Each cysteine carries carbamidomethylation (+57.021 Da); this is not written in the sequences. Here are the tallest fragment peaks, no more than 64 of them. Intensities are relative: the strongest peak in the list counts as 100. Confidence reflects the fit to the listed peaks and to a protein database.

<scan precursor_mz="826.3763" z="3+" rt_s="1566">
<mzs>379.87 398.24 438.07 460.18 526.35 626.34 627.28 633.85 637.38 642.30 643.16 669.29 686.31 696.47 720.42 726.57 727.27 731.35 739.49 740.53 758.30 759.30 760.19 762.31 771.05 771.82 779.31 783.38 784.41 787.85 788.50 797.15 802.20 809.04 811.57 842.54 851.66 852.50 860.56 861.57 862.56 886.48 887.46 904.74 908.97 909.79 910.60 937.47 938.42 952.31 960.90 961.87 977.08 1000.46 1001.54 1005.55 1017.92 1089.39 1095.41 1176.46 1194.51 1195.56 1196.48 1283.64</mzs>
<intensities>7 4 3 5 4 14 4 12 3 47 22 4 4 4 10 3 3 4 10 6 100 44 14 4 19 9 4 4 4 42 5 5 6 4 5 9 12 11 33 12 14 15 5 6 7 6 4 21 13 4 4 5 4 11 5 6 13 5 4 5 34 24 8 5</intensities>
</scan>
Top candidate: GDAGPAGPKGEP[Oxidation]GSPGENGAP[Oxidation]GQMGPR [less likely, 35%]
Precursor neutral mass: 2476.107 Da
Annotated peaks:
398.24	b5
460.18	y4
642.30	y13++
739.49	b17++
758.30	y7
759.30	y7 isotope
771.05	y16++
851.66	b20-H2O++
860.56	b20++
886.48	y9
887.46	y9 isotope
937.47	b11
938.42	b11 isotope
1000.46	y10
1001.54	y10 isotope
1194.51	b14
1195.56	b14 isotope
1283.64	y13

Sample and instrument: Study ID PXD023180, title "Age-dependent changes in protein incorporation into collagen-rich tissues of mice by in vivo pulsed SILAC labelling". Species: Mus musculus. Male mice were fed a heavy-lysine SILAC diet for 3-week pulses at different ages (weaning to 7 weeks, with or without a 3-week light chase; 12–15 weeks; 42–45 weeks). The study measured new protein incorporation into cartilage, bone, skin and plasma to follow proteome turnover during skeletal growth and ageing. Experimental condition: treatment: pulsed SILAC heavy lysine diet. For digestion, trypsin was used. Frag. method: CID. Fragment masses are of low resolution, good to about 0.5 m/z.